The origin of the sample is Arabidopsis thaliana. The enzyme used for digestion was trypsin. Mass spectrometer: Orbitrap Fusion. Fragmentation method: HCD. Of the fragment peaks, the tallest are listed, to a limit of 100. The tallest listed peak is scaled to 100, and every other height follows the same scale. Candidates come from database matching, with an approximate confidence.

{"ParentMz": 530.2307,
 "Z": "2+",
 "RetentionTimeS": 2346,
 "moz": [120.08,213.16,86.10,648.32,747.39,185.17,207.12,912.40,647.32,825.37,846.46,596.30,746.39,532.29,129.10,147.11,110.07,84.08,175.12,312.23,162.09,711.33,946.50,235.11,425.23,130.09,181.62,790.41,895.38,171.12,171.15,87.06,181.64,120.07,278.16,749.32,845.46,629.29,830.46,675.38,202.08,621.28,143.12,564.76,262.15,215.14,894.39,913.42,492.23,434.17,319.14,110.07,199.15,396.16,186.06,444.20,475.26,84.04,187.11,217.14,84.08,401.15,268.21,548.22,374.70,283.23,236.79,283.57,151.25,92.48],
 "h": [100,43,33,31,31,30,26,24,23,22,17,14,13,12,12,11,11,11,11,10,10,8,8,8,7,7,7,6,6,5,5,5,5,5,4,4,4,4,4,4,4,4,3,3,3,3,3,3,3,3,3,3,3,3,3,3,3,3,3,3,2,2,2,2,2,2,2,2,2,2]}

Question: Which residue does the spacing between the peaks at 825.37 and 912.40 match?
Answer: The match is serine (S): gap 87.03, residue mass 87.03.

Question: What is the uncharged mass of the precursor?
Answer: (m/z − 1.00728) × 2 = 1058.447 Da.

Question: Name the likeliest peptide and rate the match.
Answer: FSNDGNFMK (99%)

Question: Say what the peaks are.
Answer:
84.08,imm. K-NH3
87.06,imm. N
120.08,imm. F
129.10,y1-H2O
130.09,y1-NH3
147.11,y1
207.12,a2
235.11,b2
278.16,y2
401.15,internal-NDGN
425.23,y3
434.17,internal-DGNF
596.30,y5
711.33,y6
825.37,y7
894.39,y8-H2O
895.38,y8-NH3
912.40,y8

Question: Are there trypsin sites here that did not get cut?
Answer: No site was missed.

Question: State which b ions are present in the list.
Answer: b2.

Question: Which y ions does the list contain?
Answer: y1, y2, y3, y5, y6, y7 and y8.

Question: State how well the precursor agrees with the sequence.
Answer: The expected m/z is 530.2318, making the error -2.2 ppm.